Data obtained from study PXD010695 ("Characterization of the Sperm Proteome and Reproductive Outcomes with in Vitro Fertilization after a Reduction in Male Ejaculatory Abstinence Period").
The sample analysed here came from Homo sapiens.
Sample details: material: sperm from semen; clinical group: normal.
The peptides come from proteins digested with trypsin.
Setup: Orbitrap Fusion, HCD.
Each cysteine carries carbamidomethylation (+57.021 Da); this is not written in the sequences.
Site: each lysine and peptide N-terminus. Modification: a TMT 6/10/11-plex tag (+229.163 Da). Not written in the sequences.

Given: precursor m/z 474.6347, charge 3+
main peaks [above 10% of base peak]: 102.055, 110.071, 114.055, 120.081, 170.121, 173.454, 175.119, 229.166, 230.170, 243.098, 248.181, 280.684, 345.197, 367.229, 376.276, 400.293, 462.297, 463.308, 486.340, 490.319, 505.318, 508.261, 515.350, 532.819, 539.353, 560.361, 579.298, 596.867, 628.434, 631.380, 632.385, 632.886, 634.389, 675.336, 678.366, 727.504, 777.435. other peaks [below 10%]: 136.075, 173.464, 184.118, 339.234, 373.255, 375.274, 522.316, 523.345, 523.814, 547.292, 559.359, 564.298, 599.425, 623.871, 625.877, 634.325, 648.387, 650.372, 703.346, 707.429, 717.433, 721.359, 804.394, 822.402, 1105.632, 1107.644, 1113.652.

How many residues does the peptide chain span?
A total of 8 residues.

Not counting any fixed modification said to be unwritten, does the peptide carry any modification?
No.

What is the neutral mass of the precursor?
1420.882 Da, from (m/z − 1.00728) × 3.

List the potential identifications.
DYAVVLRK
Probability: 99%
Could also be: n/a

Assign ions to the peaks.
  136.075 immonium Y
  230.170 intact tag
  345.197 b1
  376.276 y1
  508.261 b2
  515.350 y2-NH3
  523.814 b7²⁺
  539.353 y7²⁺
  579.298 b3
  628.434 y3-NH3
  650.372 a4
  678.366 b4
  727.504 y4-NH3
  777.435 b5